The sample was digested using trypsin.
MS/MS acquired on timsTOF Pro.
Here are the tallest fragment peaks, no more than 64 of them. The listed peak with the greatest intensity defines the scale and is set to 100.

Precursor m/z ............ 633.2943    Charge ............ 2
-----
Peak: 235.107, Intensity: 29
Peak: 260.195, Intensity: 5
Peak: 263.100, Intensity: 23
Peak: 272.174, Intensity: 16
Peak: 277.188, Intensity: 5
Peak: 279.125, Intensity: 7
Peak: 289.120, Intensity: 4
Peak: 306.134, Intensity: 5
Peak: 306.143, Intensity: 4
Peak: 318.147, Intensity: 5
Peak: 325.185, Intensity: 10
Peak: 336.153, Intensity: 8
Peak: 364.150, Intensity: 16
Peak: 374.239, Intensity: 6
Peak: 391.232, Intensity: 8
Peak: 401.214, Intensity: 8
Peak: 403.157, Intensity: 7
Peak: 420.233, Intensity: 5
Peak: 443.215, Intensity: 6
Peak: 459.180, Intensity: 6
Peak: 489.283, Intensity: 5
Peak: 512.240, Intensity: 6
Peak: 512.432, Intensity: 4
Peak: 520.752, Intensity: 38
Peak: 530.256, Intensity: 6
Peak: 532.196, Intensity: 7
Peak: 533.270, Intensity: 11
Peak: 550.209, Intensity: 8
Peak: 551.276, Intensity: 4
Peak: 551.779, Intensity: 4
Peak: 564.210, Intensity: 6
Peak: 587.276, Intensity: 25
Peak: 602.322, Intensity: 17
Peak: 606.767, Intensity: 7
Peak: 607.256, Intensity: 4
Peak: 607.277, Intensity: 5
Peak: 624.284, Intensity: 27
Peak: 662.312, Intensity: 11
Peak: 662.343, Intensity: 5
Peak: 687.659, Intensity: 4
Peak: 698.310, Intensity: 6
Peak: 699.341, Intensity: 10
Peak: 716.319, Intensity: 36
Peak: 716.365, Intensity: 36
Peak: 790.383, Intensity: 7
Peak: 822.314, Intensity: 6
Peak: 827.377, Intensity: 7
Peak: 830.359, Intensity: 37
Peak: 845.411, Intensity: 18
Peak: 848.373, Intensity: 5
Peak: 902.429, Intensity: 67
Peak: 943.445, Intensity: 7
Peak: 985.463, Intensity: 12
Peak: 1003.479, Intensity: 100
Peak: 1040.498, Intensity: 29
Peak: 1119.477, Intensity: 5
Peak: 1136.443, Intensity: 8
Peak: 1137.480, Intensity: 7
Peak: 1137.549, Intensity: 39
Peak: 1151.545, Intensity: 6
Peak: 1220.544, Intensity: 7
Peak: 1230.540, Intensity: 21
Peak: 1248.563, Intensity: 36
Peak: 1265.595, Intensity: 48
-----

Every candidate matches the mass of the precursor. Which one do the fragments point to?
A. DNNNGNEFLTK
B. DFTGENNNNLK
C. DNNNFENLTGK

Answer: B
The number of matched b and y ions is 1 for A, 11 for B and 1 for C.

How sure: fairly high, 90%
Identified fragments: 1003.479 = y9 | 902.429 = y8 | 716.365 = y6 | 235.107 = a2 | 624.284 = precursor-H2O²⁺ | 263.100 = b2 | 845.411 = y7 | 602.322 = y5 | 364.150 = b3 | 985.463 = y9-H2O | 699.341 = y6-NH3 | 336.153 = a3 | 550.209 = b5 | 532.196 = b5-H2O | 403.157 = b4-H2O | 374.239 = y3 | 260.195 = y2 | 1119.477 = b10 | 306.143 = FTG internal